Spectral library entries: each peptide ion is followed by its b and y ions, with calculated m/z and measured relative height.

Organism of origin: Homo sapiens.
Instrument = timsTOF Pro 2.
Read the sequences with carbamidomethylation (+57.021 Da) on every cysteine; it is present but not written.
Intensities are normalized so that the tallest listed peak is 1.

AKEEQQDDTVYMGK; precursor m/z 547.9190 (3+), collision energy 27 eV
204.134(0.44) = y2
293.645(0.29) = b5++
329.182(0.19) = b3
335.175(0.47) = y3
357.674(0.39) = b6++
415.188(0.49) = b7++
458.225(0.51) = b4
472.701(0.45) = b8++
498.238(1.00) = y4
523.225(0.28) = b9++
528.737(0.17) = y9++
586.283(0.55) = b5
592.766(0.30) = y10++
597.307(0.39) = y5
654.291(0.39) = b11++
698.354(0.45) = y6
714.342(0.42) = b6
785.856(0.41) = y13++
813.381(0.32) = y7
829.369(0.12) = b7
928.408(0.42) = y8
944.396(0.14) = b8
1045.443(0.20) = b9
1056.467(0.32) = y9
1144.512(0.37) = b10

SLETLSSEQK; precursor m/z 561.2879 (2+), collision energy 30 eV
201.123(0.24) = b2
330.166(0.51) = b3
404.214(0.28) = y3
431.214(0.33) = b4
491.246(0.56) = y4
578.278(0.35) = y5
691.362(0.31) = y6
792.410(1.00) = y7
847.404(0.21) = b8
921.452(0.25) = y8
975.463(0.15) = b9

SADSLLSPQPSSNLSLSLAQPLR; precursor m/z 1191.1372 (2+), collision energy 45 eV
385.256(0.52) = y3
513.314(0.12) = y4
587.304(0.25) = b6
674.336(1.00) = b7
784.468(0.26) = y7
1482.828(0.59) = y14

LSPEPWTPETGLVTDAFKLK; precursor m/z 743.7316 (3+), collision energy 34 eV
388.292(0.20) = y3
411.740(0.21) = y7++
427.219(0.22) = b4
461.274(0.27) = y8++
524.271(0.22) = b5
535.360(0.21) = y4
606.397(0.22) = y5
661.372(0.09) = y12++
709.898(0.44) = y13++
710.351(0.09) = b6
721.424(0.21) = y6
760.422(0.35) = y14++
811.398(0.12) = b7
822.472(0.37) = y7
853.462(0.20) = y15++
901.988(1.00) = y16++
921.540(0.37) = y8
966.509(0.29) = y17++
1015.036(0.46) = y18++
1034.625(0.07) = y9
1037.494(0.19) = b9
1058.552(0.24) = y19++
1091.646(0.14) = y10
1192.694(0.15) = y11
1195.563(0.19) = b11
1308.647(0.19) = b12
1418.789(0.22) = y13
1519.837(0.15) = y14

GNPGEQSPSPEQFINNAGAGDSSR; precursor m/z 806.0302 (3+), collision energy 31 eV
455.188(0.63) = b5
521.231(0.91) = y5
583.247(0.31) = b6
592.269(0.61) = y6
649.290(0.60) = y7
670.279(0.76) = b7
720.327(0.59) = y8
781.863(0.94) = y15++
854.364(0.41) = b9
873.906(0.66) = y17++
917.422(1.00) = y18++
948.413(0.14) = y10
981.451(0.54) = y19++
1061.497(0.41) = y11
1208.518(0.86) = b12

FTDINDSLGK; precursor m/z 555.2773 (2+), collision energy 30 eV
204.134(0.18) = y2
249.123(0.16) = b2
317.218(0.13) = y3
364.150(0.42) = b3
404.250(0.32) = y4
477.234(0.26) = b4
519.277(0.15) = y5
591.277(0.28) = b5
633.320(0.64) = y6
706.304(0.03) = b6
746.404(0.41) = y7
793.336(0.08) = b7
861.431(1.00) = y8
962.479(0.35) = y9
963.442(0.16) = b9

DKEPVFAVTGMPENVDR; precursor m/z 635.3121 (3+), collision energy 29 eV
358.684(0.75) = b6++
365.180(1.00) = y6++
373.172(0.56) = b3
389.214(0.25) = y3
394.203(0.73) = b7++
430.700(0.55) = y7++
443.737(0.59) = b8++
494.261(0.44) = b9++
503.257(0.50) = y4
522.772(0.57) = b10++
569.293(0.66) = b5
632.300(0.50) = y5
668.322(0.50) = y12++
716.361(0.74) = b6
729.353(0.52) = y6
787.398(0.99) = b7
860.393(0.71) = y7
886.467(0.45) = b8
917.415(0.68) = y8
987.515(0.52) = b9
1018.462(0.24) = y9
1044.536(0.59) = b10
1175.577(0.35) = b11
1188.568(0.36) = y11

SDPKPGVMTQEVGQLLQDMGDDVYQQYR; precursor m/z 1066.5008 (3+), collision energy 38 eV
428.214(0.54) = b4
466.241(0.61) = y3
572.257(0.26) = y9++
594.299(0.40) = y4
635.311(0.25) = b12++
695.291(1.00) = y11++
757.363(0.13) = y5
784.393(0.77) = b15++
812.397(0.13) = b8
840.935(0.60) = b16++
856.431(0.10) = y6
872.404(0.93) = y14++
971.458(0.10) = y7
1027.998(0.62) = b19++
1143.506(0.39) = y9
1170.546(0.11) = b11
1171.536(0.90) = b22++
1366.631(0.52) = b25++
1512.192(0.54) = b27++

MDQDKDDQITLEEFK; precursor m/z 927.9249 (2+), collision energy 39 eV
294.181(0.85) = y2
665.350(0.32) = y5
733.282(1.00) = b6
766.398(0.47) = y6
976.368(0.29) = b8
1089.452(0.59) = b9
1237.595(0.48) = y10
1365.690(0.36) = y11